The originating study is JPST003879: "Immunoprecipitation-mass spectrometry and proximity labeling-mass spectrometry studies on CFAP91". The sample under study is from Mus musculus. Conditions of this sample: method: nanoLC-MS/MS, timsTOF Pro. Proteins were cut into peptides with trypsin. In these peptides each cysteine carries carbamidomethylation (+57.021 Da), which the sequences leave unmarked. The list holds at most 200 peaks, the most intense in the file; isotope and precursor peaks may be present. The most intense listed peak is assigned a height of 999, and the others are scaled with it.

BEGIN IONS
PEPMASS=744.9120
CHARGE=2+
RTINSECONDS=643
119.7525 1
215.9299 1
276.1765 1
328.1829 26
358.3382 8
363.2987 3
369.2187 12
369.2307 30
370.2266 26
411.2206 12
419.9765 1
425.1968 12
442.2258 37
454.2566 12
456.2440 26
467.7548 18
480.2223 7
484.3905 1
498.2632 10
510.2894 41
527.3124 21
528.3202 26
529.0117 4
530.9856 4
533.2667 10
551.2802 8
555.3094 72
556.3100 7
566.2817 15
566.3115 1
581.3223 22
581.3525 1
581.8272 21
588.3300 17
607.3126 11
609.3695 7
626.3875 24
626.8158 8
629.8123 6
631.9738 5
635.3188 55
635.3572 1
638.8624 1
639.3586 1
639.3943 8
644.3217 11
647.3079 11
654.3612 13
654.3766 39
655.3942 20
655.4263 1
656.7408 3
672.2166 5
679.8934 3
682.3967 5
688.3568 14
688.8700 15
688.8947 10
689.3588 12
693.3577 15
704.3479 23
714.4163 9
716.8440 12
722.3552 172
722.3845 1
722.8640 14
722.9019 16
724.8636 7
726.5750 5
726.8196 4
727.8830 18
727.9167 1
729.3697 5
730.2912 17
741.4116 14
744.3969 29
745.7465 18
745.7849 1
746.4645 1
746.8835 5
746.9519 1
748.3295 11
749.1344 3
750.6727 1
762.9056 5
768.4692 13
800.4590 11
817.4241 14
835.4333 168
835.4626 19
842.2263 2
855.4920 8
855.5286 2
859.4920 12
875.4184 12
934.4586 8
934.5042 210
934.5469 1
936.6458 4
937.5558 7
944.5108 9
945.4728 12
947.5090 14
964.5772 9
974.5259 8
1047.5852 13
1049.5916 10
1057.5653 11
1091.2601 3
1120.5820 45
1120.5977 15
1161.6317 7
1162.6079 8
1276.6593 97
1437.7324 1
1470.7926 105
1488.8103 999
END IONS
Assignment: LVDNIVISHEPPR (prob. 0.99)
Molecular formula: C66H109N19O20 | Monoisotopic mass: 1487.8096 Da | Mass error: -0.1 ppm | Share of listed intensity explained: 68% | Cleavages seen: 10 of 12 | Protein match: Cilia- and flagella-associated protein 251 (Cfap251, E9Q743) | Protein positions: 301-313 | Taxon: Mus musculus | Termini: one end was not made by the enzyme
Ion assignments: 1488.8103 = parent, 934.5042 = y8, 722.3552 = y6, 835.4333 = y7, 1276.6593 = y11, 555.3094 = b5, 635.3188 = y5, 654.3766 = b6, 442.2258 = b4, 328.1829 = b3, 704.3479 = y6-H2O, 581.3223 = y10 2+, 527.3124 = a5, 581.8272 = y10 2+ isotope, 467.7548 = y8 2+, 1120.5977 = b10, 817.4241 = y7-H2O, 688.3568 = y12 2+, 1047.5852 = y9, 369.2187 = y3, 425.1968 = b4-NH3, 498.2632 = y4, 974.5259 = b9-NH3, 556.3100 = b5 isotope, 1161.6317 = y10